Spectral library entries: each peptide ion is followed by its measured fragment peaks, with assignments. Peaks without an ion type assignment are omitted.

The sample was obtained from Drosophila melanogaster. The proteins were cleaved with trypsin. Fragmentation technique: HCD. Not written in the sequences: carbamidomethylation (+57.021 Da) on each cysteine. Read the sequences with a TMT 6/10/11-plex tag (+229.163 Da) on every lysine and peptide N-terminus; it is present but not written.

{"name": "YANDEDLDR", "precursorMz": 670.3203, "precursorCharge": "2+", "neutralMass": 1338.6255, "ions": {"112.087": [0.068, "imm(R-NH3)"],"136.076": [0.094, "imm(Y)"],"158.093": [0.123, "y1-NH3+"],"175.119": [1.000, "y1+"],"186.087": [0.046, "AN internal"],"230.170": [0.657, "intact tag"],"245.077": [0.059, "DE internal"],"273.120": [0.144, "y2-NH3+"],"290.146": [0.046, "y2+"],"360.105": [0.041, "DED internal"],"365.239": [0.125, "a1+"],"386.204": [0.069, "y3-NH3+"],"393.233": [0.204, "b1+"],"403.230": [0.513, "y3+"],"436.277": [0.057, "a2+"],"464.271": [0.132, "b2+"],"474.149": [0.041, "NDED internal"],"501.231": [0.040, "y4-NH3+"],"518.256": [0.103, "y4+"],"578.313": [0.100, "b3+"],"629.292": [0.046, "y5-H2O+"],"647.301": [0.240, "y5+"],"693.342": [0.337, "b4+"],"822.385": [0.087, "b5+"],"876.370": [0.043, "y7+"],"937.411": [0.368, "b6+"],"1165.513": [0.064, "b8+"]}}
Confidence: high

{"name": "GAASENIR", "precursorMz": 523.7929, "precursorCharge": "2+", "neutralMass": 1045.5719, "ions": {"102.055": [0.129, "imm(E)"],"112.087": [0.139, "imm(R-NH3)"],"158.092": [0.331, "y1-NH3+"],"159.076": [0.080, "AS internal"],"175.119": [1.000, "y1+"],"200.139": [0.187, "NI-CO internal"],"217.082": [0.065, "SE internal"],"226.082": [0.059, "EN-H2O internal"],"228.134": [0.073, "NI internal"],"230.170": [0.672, "intact tag"],"244.093": [0.065, "EN internal"],"271.176": [0.119, "y2-NH3+"],"287.191": [0.165, "b1+"],"288.203": [0.138, "y2+"],"313.114": [0.054, "SEN-H2O internal"],"330.233": [0.142, "a2+"],"331.125": [0.065, "SEN internal"],"358.228": [0.268, "b2+"],"385.219": [0.114, "y3-NH3+"],"401.271": [0.111, "a3+"],"402.245": [0.157, "y3+"],"429.266": [0.409, "b3+"],"488.303": [0.097, "a4+"],"498.287": [0.198, "b4-H2O+"],"516.298": [0.365, "b4+"],"617.345": [0.243, "a5+"],"645.340": [0.413, "b5+"],"689.356": [0.056, "y6+"],"731.388": [0.096, "a6+"],"759.384": [0.300, "b6+"]}}
Confidence: high

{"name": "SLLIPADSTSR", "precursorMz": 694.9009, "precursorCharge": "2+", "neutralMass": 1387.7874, "ions": {"112.087": [0.149, "imm(R-NH3)"],"141.102": [0.083, "PA-CO internal"],"158.092": [0.193, "y1-NH3+"],"161.092": [0.071, "ST-CO internal"],"169.097": [0.137, "PA internal"],"175.119": [0.447, "y1+"],"189.087": [0.099, "ST internal"],"230.170": [0.861, "intact tag"],"244.140": [0.085, "y2-H2O+"],"245.125": [0.212, "y2-NH3+"],"284.124": [0.305, "PAD internal"],"289.207": [0.296, "a1+"],"317.202": [0.727, "b1+"],"371.156": [0.088, "PADS internal"],"402.291": [0.253, "a2+"],"430.286": [1.000, "b2+"],"432.220": [0.110, "y4-H2O+"],"450.231": [0.802, "y4+"],"515.376": [0.175, "a3+"],"543.370": [0.928, "b3+"],"565.261": [0.079, "y5+"],"628.461": [0.077, "a4+"],"656.454": [0.251, "b4+"],"733.348": [0.223, "y7+"],"959.514": [0.080, "y9+"]}}
Confidence: high